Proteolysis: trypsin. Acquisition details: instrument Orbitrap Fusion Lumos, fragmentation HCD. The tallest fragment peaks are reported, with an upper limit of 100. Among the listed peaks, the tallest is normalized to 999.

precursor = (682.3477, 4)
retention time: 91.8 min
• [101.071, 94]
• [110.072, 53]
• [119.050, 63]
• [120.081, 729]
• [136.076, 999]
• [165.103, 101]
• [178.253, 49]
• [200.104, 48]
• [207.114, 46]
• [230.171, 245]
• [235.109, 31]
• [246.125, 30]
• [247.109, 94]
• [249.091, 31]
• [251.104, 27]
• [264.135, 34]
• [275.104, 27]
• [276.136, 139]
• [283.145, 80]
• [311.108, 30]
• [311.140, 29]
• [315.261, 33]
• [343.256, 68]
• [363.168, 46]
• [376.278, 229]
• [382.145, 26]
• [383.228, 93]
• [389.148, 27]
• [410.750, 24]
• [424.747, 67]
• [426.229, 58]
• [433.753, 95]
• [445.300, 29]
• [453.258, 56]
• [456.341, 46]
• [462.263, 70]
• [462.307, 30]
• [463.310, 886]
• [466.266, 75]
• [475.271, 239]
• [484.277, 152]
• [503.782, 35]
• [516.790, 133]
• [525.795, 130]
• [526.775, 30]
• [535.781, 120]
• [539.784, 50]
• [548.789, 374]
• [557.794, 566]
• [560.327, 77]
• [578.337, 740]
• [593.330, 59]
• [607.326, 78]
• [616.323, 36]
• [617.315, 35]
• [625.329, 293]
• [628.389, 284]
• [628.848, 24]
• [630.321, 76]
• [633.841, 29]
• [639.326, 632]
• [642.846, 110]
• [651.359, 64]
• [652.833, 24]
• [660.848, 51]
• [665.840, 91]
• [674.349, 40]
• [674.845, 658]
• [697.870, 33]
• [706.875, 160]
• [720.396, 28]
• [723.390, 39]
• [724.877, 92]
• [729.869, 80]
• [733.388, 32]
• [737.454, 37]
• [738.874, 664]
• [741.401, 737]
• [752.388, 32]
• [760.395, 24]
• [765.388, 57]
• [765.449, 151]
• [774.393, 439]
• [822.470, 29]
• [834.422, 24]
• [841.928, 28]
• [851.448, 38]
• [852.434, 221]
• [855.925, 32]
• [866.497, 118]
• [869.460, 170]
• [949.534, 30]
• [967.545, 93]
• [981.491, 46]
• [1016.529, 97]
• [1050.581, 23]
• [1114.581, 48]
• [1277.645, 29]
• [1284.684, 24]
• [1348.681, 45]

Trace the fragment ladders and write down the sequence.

Charge 4+ and m/z 682.3477 put the neutral mass of the precursor at 2725.362 Da.

y series, C-terminal residue first, counted from water plus a proton (19.018):
y1 376.278: +357.260 = K(+229.16)
y2 463.310: +87.032 = S
y3 578.337: +115.027 = D
y4 741.401: +163.064 = Y
y5 869.460: +128.059 = Q
y6 1016.529: +147.069 = F
From the last y ion to the whole peptide (MH+): 1709.84 = an unread stretch

The b series is read from the N-terminus and starts from a proton (1.007):
b1 343.256: +342.249 = L/I with the terminal +229.16
b2 456.341: +113.085 = L/I
b4 628.389: +172.048 = a gap that may be D + G (this step gives no order)
b5 765.449: +137.060 = H
b6 866.497: +101.048 = T
b7 967.545: +101.048 = T
b8 1114.581: +147.036 = M(+15.99)
b9 1277.645: +163.064 = Y
b10 1348.681: +71.036 = A

Given the precursor mass, the b ion at 1348.681 and the y ion at 1016.529 break bonds that are 362.17 apart: an unread stretch

Partial sequence: [TMT6plex]-LL[172.048 Da]HTTM[Oxidation]YA[362.17 Da]FQYDSK[TMT6plex]. L = Leu or Ile.

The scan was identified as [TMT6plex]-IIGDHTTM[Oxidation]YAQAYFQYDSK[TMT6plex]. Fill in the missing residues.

GD accounts for the 172.048 gap (calc. 172.048).
QAY accounts for the 362.17 gap (calc. 362.159).
The whole peptide comes to 2725.346 Da, against 2725.362 measured.

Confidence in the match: 99%
Fragment matches: imm Q 101.071; imm H 110.072; imm F 120.081; imm Y 136.076; internal AQ 200.104; internal YA-28 207.114; cleaved tag 230.171; internal YA 235.109; internal TM[Oxidation] 249.091; internal FQ 276.136; internal YF-28 283.145; internal M[Oxidation]Y 311.108; internal YF 311.140; a1 315.261; b1 343.256; internal YAQ 363.168; y1 376.278; internal M[Oxidation]YA 382.145; b5(2+) 383.228; b6-18(2+) 424.747; y5-18(2+) 426.229; b6(2+) 433.753; y2-18 445.300; b2 456.341; y2 463.310; b7-18(2+) 475.271; b7(2+) 484.277; b8-18(2+) 548.789; b8(2+) 557.794; y3-18 560.327; y3 578.337; b4 628.389; b9-18(2+) 630.321; b9(2+) 639.326; b10-18(2+) 665.840; b10(2+) 674.845; y4-18 723.390; b11-18(2+) 729.869; a5 737.454; b11(2+) 738.874; y4 741.401; b12-18(2+) 765.388; b5 765.449; b12(2+) 774.393; y5-18 851.448; y5-17 852.434; b13(2+) 855.925; b6 866.497; y5 869.460; b7-18 949.534; b7 967.545; y6 1016.529; b8-64 1050.581; b8 1114.581; b9 1277.645; b10-64 1284.684; b10 1348.681